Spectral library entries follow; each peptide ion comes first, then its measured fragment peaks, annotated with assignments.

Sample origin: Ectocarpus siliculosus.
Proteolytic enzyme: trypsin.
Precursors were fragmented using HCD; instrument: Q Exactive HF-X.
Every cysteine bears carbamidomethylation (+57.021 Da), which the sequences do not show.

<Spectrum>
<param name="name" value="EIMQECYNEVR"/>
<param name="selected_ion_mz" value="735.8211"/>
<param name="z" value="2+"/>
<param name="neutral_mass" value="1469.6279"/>
<mass_to_charge>102.06 104.05 110.07 120.08 129.07 129.10 130.09 133.04 136.08 147.11 149.07 157.13 171.11 175.12 197.13 207.11 215.14 216.57 225.12 226.16 243.08 243.13 244.17 258.11 260.11 260.20 262.09 274.19 292.13 356.16 373.19 374.25 389.15 401.11 403.23 500.24 500.74 517.27 521.31 540.23 555.30 597.24 606.25 671.37 672.38 680.34 695.82 717.38 718.35 726.85 727.37 742.42 805.39 806.39 840.37 931.50 951.41 952.40 969.41 1079.47 1080.44 1097.47 1109.60 1228.51</mass_to_charge>
<h>66 490 206 125 50 412 87 52 236 184 159 63 49 399 149 59 999 75 96 51 62 553 60 143 373 66 50 223 108 160 83 69 113 54 120 68 72 198 59 216 98 114 70 58 89 288 52 63 121 50 57 83 58 68 667 50 74 62 849 51 267 472 76 478</h>
<label>"a1" "imm. M" "" "" "" "" "" "imm. C(cam)" "imm. Y" "" "" "" "" "y1" "" "" "a2" "" "b2-H2O" "" "" "b2" "" "internal-QE" "internal-MQ" "" "" "y2" "" "b3-H2O" "internal-IMQ" "" "internal-MQE" "" "y3" "y4-NH3" "" "y4" "" "y8-H2O²⁺" "" "" "" "" "" "y5" "" "" "" "" "" "" "" "" "y6" "" "" "" "y7" "" "y8-NH3" "y8" "" "y9"</label>
</Spectrum>
Confidence: almost certain, 99%